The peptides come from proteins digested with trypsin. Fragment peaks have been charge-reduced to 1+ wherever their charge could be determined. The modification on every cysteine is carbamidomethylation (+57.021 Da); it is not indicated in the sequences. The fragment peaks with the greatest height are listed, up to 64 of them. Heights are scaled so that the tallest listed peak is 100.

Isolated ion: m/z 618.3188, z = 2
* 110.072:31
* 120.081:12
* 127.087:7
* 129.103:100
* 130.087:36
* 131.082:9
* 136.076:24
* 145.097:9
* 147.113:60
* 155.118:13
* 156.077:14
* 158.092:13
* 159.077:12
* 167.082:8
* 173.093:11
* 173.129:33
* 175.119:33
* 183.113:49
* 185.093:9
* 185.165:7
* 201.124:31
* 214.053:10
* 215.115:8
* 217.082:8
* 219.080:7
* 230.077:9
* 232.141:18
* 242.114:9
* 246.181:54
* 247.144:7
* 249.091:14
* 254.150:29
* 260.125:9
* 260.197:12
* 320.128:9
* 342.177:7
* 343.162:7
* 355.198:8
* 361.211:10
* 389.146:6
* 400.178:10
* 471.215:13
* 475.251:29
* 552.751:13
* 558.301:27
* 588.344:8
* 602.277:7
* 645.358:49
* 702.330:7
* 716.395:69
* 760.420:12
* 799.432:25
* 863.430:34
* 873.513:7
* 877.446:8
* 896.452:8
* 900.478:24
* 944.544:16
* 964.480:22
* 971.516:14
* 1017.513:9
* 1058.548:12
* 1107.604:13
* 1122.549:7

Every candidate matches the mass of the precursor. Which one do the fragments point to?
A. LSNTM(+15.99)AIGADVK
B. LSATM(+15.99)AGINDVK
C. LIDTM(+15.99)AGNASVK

Answer: B
In terms of matched b and y ions, the counts are 5 for A, 10 for B and 3 for C.

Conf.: very high
Peaks accounted for:
147.11,y1 +K
246.18,y2 +V
361.21,y3 +D
475.25,y4 +N
645.36,y6 +GI
716.40,y7 +A
863.43,y8 +M(+15.99)
964.48,y9 +T
1122.55,y11 +SA
201.12,b2 +LS
129.10,y1-H2O
130.09,y1-NH3
799.43,y8-CH4SO
900.48,y9-CH4SO
971.52,y10-CH4SO
1017.51,y10-H2O
1058.55,y11-CH4SO
183.11,b2-H2O
254.15,b3-H2O
355.20,b4-H2O
173.13,a2
131.08,internal-SA-CO
145.10,internal-AT-CO
159.08,internal-SA
173.09,internal-AT
219.08,internal-M(+15.99)A
230.08,internal-ND
242.11,internal-SAT-H2O
249.09,internal-TM(+15.99)
260.13,internal-SAT
320.13,internal-ATM(+15.99)
343.16,internal-IND